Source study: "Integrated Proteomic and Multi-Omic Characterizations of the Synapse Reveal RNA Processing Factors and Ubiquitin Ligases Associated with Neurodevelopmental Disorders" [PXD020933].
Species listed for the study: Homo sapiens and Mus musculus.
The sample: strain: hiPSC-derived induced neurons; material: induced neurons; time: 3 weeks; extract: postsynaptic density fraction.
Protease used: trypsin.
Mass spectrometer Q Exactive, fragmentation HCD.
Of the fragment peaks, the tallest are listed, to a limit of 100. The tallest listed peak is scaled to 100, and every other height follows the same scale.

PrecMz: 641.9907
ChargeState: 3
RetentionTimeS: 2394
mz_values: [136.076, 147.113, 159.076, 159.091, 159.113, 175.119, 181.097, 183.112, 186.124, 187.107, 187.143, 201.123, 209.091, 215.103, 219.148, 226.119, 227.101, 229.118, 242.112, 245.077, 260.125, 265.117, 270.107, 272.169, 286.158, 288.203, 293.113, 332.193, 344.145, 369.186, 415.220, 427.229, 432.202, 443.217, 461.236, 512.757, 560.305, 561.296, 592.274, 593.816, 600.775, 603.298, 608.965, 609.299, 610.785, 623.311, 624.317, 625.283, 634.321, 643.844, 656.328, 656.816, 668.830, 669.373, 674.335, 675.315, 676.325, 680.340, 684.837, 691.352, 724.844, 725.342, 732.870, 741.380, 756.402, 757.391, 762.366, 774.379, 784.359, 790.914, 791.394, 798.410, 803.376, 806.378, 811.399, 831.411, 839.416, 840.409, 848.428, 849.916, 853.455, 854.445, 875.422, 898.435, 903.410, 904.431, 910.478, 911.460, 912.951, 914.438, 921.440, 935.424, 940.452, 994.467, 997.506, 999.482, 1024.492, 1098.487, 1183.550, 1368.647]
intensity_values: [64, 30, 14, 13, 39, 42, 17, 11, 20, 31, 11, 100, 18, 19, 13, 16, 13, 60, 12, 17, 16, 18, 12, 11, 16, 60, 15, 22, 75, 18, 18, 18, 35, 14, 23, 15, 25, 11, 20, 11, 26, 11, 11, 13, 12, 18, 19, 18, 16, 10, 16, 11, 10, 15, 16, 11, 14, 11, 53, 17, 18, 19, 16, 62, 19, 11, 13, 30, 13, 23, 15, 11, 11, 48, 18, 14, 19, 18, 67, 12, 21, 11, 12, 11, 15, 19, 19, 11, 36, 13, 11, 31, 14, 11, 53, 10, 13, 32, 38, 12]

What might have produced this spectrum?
{"VEDVLGKGWENHVEGQK": 0.99}

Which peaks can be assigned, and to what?
147.113	y1 +K
332.193	y3 +GQ
461.236	y4 +E
560.305	y5 +V
811.399	y7 +NH
940.452	y8 +E
1183.550	y10 +GW
592.274	y10++
656.328	y11++ +K
684.837	y12++ +G
741.380	y13++ +L
790.914	y14++ +V
848.428	y15++ +D
912.951	y16++ +E
608.965	y16+++
229.118	b2 +VE
344.145	b3 +D
443.217	b4 +V
680.340	y6-NH3
676.325	y12-NH3++
732.870	y13-NH3++
839.416	y15-H2O++
904.431	y16-NH3++
201.123	a2
415.220	a4
159.091	imm W
609.299	y16+++ 13C